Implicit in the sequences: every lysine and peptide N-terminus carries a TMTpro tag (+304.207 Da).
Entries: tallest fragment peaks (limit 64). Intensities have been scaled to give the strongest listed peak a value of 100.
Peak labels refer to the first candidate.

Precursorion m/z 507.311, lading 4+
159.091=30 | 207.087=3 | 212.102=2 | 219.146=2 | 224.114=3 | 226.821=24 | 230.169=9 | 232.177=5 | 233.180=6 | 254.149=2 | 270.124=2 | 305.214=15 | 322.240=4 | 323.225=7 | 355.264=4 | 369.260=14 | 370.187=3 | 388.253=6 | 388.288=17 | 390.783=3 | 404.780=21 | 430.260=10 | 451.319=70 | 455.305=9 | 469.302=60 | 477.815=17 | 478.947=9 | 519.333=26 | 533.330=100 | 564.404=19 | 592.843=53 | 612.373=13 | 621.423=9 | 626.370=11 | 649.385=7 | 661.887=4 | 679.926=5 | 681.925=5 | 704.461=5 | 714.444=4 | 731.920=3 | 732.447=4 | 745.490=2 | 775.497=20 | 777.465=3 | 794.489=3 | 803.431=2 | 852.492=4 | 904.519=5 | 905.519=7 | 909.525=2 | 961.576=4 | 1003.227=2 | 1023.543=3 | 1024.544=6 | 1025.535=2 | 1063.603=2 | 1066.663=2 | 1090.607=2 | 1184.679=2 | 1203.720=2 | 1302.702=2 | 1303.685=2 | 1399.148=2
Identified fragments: [(451.319, "y1 +K"), (564.404, "y2 +L"), (621.423, "y3 +G"), (704.461, "y4 +T[Dehydrated]"), (775.497, "y5 +A"), (388.253, "y5++"), (961.576, "y6 +W"), (369.260, "b1++ +K"), (404.780, "b2++ +A"), (469.302, "b3++ +E"), (533.330, "b4++ +Q"), (626.370, "b5++ +W"), (661.887, "b6++ +A"), (731.920, "b8++ +T[Dehydrated]G"), (212.102, "int(AT[Dehydrated]G)"), (254.149, "int(T[Dehydrated]GL)"), (159.091, "Imm-W"), (305.214, "cleaved tag")]
ID: KAEQWAT[Dehydrated]GLK
Est. probability: 0.90
Modifications: dehydration on T7; Share of listed intensity explained: 56%; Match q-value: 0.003

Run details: The peptides come from proteins digested with trypsin. These spectra were measured on Orbitrap Fusion Lumos.